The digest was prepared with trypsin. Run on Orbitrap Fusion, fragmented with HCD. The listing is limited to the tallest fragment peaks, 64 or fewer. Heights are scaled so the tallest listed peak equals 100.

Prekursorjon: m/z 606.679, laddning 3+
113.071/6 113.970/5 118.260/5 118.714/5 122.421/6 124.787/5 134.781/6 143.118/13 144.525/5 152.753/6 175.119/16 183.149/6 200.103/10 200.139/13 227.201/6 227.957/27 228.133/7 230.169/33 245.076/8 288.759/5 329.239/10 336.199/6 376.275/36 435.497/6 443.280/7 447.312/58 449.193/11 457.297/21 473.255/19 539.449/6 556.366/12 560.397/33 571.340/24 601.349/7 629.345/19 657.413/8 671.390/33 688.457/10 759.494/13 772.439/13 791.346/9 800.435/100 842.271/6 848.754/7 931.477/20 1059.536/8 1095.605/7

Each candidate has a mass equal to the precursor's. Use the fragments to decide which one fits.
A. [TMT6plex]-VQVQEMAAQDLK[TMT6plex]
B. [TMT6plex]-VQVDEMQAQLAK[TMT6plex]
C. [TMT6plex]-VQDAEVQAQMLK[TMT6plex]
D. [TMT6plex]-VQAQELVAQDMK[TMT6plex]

B

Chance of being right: 0.99
Annotated peaks: 200.103 = int(QA), 200.139 = int(QV-CO), 228.133 = int(QV), 230.169 = intact tag, 245.076 = int(DE), 329.239 = b1, 376.275 = y1, 447.312 = y2, 457.297 = b2, 556.366 = b3, 560.397 = y3, 671.390 = b4, 688.457 = y4, 759.494 = y5, 772.439 = a5, 800.435 = b5, 931.477 = b6, 1059.536 = b7